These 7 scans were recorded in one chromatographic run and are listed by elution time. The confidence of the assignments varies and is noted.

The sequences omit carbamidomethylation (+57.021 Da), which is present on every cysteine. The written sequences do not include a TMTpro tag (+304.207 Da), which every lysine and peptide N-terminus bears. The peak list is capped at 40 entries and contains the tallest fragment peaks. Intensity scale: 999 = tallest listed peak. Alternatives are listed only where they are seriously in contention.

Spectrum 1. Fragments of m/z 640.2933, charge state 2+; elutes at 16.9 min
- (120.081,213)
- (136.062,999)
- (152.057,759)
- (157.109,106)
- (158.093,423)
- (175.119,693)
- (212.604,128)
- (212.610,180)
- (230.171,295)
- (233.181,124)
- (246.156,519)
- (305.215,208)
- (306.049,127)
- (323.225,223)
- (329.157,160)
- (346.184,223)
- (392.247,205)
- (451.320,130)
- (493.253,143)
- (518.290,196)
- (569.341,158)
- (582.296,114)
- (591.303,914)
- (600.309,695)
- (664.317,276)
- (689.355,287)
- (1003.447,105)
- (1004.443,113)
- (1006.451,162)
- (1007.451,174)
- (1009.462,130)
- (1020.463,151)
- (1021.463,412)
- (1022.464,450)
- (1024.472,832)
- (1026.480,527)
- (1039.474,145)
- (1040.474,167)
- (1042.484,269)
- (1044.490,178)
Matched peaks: [(175.119, "y1"), (346.184, "y4"), (493.253, "y5"), (664.317, "y7"), (392.247, "b1"), (157.109, "y1-H2O"), (158.093, "y1-NH3"), (329.157, "y4-NH3"), (518.290, "b3-H3PO4"), (689.355, "b5-H3PO4"), (591.303, "prec-H3PO4++"), (120.081, "Imm-F"), (305.215, "tag ion")]
Top hit: SGS(ph)GNFGGGR (near certain, 98%)
Modified residues: phosphorylation on S3; Monoisotopic mass: 1278.5679 Da; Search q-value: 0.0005; Neutral mass: 1278.572 Da; Residues the ladder does not order: G2-S3, G4-N5

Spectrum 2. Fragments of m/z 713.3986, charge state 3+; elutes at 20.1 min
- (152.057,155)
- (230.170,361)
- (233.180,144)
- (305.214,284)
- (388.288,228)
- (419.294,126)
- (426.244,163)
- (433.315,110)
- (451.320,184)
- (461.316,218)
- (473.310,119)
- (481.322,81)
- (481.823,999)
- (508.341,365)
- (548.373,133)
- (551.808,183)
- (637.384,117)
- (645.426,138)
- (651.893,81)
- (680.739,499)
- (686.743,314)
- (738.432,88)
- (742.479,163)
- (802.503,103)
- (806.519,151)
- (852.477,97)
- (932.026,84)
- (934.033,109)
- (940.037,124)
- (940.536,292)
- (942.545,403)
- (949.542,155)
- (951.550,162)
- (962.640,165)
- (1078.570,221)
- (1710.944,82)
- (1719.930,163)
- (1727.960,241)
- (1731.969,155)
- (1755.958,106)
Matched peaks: [(451.320, "y1"), (508.341, "y2"), (637.384, "y3"), (738.432, "y4"), (852.477, "y5"), (1078.570, "y7"), (461.316, "b1"), (962.640, "b3-H3PO4"), (481.823, "b3-H3PO4++"), (651.893, "b6-H3PO4++"), (680.739, "prec-H3PO4+++"), (305.214, "tag ion")]
Top hit: RKS(ph)PENTEGK (near certain, 99%)
Modified residues: phosphorylation on S3; Monoisotopic mass: 2137.1714 Da; Neutral mass: 2137.174 Da; Residues the ladder does not order: K2-S3, P4-E5

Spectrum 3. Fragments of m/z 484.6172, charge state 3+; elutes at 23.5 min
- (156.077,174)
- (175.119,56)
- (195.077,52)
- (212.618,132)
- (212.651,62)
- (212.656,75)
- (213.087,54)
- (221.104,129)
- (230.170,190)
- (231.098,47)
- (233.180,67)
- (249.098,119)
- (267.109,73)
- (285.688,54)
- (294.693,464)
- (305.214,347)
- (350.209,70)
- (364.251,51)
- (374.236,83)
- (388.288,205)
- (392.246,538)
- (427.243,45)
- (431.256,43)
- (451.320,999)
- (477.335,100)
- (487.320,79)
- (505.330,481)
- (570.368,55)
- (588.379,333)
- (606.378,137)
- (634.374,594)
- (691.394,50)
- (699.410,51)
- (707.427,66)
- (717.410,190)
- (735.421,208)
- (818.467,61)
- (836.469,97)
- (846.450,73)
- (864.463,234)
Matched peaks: [(451.320, "y1"), (588.379, "y2"), (294.693, "y2++"), (818.467, "y4"), (392.246, "b1"), (505.330, "b2"), (634.374, "b3"), (735.421, "b4"), (864.463, "b5"), (570.368, "y2-H2O"), (699.410, "y3-H2O"), (350.209, "y3-H2O++"), (487.320, "b2-H2O"), (846.450, "b5-H2O"), (364.251, "a1"), (477.335, "a2"), (606.378, "a3"), (707.427, "a4"), (836.469, "a5"), (213.087, "internal-ET-H2O"), (231.098, "internal-ET"), (249.098, "internal-EH-H2O"), (267.109, "internal-EH"), (305.214, "tag ion")]
Top hit: SLETEHK (near certain, 99%)
Modified residues: only the fixed ones; Monoisotopic mass: 1450.8277 Da; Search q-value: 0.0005; Neutral mass: 1450.830 Da; Residues the ladder does not order: none

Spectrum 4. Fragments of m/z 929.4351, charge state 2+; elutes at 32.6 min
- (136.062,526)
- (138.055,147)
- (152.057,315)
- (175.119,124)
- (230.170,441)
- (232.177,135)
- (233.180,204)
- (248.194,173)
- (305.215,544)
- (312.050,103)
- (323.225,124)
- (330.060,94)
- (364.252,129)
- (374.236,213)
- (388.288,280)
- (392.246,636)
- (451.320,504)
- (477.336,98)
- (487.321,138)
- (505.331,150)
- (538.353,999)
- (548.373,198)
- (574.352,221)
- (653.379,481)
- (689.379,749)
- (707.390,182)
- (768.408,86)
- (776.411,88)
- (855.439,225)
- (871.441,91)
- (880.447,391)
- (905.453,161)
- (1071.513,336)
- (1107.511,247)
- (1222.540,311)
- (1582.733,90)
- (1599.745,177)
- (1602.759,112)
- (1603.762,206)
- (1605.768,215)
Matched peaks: [(451.320, "y1"), (538.353, "y2"), (653.379, "y3"), (768.408, "y4"), (855.439, "y5"), (1071.513, "y7"), (392.246, "b1"), (505.331, "b2"), (487.321, "b2-H2O"), (574.352, "b3-H3PO4"), (689.379, "b4-H3PO4"), (776.411, "b5-H3PO4"), (905.453, "b6-H3PO4"), (1107.511, "b8-H3PO4"), (1222.540, "b9-H3PO4"), (364.252, "a1"), (477.336, "a2"), (880.447, "prec-H3PO4++"), (305.215, "tag ion")]
Top hit: SLS(ph)DSESDDSK (very likely, 90%) or SLSDS(ph)ESDDSK (long shot, 10%)
Modified residues: phosphorylation on S3; Monoisotopic mass: 1856.8538 Da; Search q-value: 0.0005; Neutral mass: 1856.856 Da; Residues the ladder does not order: S3-D4, S5-E6

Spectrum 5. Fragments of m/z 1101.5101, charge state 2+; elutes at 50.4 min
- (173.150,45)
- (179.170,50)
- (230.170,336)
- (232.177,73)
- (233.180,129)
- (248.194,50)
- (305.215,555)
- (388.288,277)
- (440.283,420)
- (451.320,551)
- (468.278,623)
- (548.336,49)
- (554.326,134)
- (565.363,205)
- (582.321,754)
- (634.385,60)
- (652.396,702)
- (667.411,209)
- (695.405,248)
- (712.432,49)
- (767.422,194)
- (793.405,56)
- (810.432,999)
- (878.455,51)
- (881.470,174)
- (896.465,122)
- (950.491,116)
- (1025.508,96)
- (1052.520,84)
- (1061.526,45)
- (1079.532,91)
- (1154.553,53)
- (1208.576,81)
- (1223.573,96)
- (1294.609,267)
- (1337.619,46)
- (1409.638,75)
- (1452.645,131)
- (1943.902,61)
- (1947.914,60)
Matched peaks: [(451.320, "y1"), (565.363, "y2"), (652.396, "y3"), (767.422, "y4"), (896.465, "y5"), (1025.508, "y6"), (1154.553, "y7"), (468.278, "b1"), (582.321, "b2"), (695.405, "b3"), (810.432, "b4"), (881.470, "b5"), (548.336, "y2-NH3"), (634.385, "y3-H2O"), (878.455, "y5-H2O"), (1223.573, "y8-H3PO4"), (1294.609, "y9-H3PO4"), (1409.638, "y10-H3PO4"), (793.405, "b4-NH3"), (950.491, "b6-H3PO4"), (1079.532, "b7-H3PO4"), (1208.576, "b8-H3PO4"), (1337.619, "b9-H3PO4"), (1452.645, "b10-H3PO4"), (440.283, "a1"), (554.326, "a2"), (667.411, "a3"), (1052.520, "prec-H3PO4++"), (305.215, "tag ion")]
Top hit: YNLDAS(ph)EEEDSNK (near certain, 99%)
Modified residues: phosphorylation on S6; Monoisotopic mass: 2201.0022 Da; Neutral mass: 2201.006 Da; Residues the ladder does not order: none

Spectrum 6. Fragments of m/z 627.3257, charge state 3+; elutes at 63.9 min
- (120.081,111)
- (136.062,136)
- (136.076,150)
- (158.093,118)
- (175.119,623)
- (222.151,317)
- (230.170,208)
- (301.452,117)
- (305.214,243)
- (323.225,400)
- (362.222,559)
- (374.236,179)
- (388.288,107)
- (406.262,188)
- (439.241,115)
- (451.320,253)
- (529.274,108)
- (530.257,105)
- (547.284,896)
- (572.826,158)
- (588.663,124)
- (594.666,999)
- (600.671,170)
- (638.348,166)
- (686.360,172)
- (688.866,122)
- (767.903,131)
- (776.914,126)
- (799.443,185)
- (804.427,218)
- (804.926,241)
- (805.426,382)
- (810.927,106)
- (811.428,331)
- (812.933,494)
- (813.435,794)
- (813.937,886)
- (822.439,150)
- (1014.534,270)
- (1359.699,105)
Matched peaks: [(175.119, "y1"), (547.284, "y5"), (572.826, "y11++"), (406.262, "b1"), (158.093, "y1-NH3"), (529.274, "y5-H2O"), (530.257, "y5-NH3"), (686.360, "y6-NH3"), (799.443, "y7-NH3"), (1014.534, "y10-NH3"), (688.866, "y13-H3PO4++"), (638.348, "b3-H3PO4"), (804.427, "b13-H3PO4++"), (594.666, "prec-H3PO4+++"), (136.076, "Imm-Y"), (305.214, "tag ion"), (804.926, "b13-H3PO4++ isotope"), (805.426, "b13-H3PO4++ 2nd isotope")]
Top hit: TYS(ph)LGSALRPSTSR (very likely, 90%)
Modified residues: phosphorylation on S3; Monoisotopic mass: 1878.9525 Da; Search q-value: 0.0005; Neutral mass: 1878.955 Da; Residues the ladder does not order: Y2-S3, L4-R9, P10-S13

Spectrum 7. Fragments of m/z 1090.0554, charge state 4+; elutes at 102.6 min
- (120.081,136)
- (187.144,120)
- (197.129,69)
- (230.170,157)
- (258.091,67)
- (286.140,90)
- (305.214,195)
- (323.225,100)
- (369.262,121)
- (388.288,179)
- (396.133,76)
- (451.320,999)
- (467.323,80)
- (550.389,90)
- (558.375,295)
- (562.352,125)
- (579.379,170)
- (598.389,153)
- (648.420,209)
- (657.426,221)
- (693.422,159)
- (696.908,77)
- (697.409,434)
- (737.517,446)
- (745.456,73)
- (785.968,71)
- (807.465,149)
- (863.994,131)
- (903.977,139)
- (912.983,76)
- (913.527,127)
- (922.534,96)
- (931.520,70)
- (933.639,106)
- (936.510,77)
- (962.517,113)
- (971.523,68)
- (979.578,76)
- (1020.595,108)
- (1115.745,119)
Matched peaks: [(451.320, "y1"), (579.379, "y2"), (693.422, "y3"), (807.465, "y4"), (936.510, "y5"), (737.517, "b1"), (369.262, "b1++"), (933.639, "b3"), (467.323, "b3++"), (971.523, "b12++"), (562.352, "y2-NH3"), (1115.745, "b5-H3PO4"), (558.375, "b5-H3PO4++"), (657.426, "b7-H3PO4++"), (697.409, "b7-H2O++"), (785.968, "b9-H3PO4++"), (912.983, "b11-H2O++"), (922.534, "b12-H3PO4++"), (962.517, "b12-H2O++"), (197.129, "internal-PV"), (258.091, "internal-PC"), (286.140, "internal-IGD"), (305.214, "tag ion")]
Top hit: KPVLS(ph)PTPCSSVITIGDLVLDS(ph)DEEENNQK (long shot, 25%) or KPVLS(ph)PTPCSS(ph)VITIGDLVLDSDEEENNQK (long shot, 20%) or KPVLS(ph)PTPCS(ph)SVITIGDLVLDSDEEENNQK (long shot, 15%) or KPVLS(ph)PT(ph)PCSSVITIGDLVLDSDEEENNQK (long shot, 15%)
Neutral mass: 4356.192 Da

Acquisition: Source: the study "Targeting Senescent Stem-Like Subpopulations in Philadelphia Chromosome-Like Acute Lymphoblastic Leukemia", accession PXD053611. The sample comes from Mus musculus. Cells were lysed, digested, desalted and labelled with TMT16, then pooled. The pool was separated by high-pH HPLC into 40 fractions concatenated to 20. Phosphopeptides were enriched with TiO2 and analysed on a Q Exactive HF. Sample details: run type: fraction series; material: leukemia cells from xenograft; health: CRLF2-rearranged Ph-like B-cell acute lymphoblastic leukemia; treatment: ruxolitinib in vivo; extract: TiO2 phosphopeptide enrichment; mixed channels: ruxolitinib 0, 3, 7, 28, 56 days in two xenograft models; fraction: 8. The digestion used trypsin. MS/MS on Q Exactive HF, fragmentation by HCD.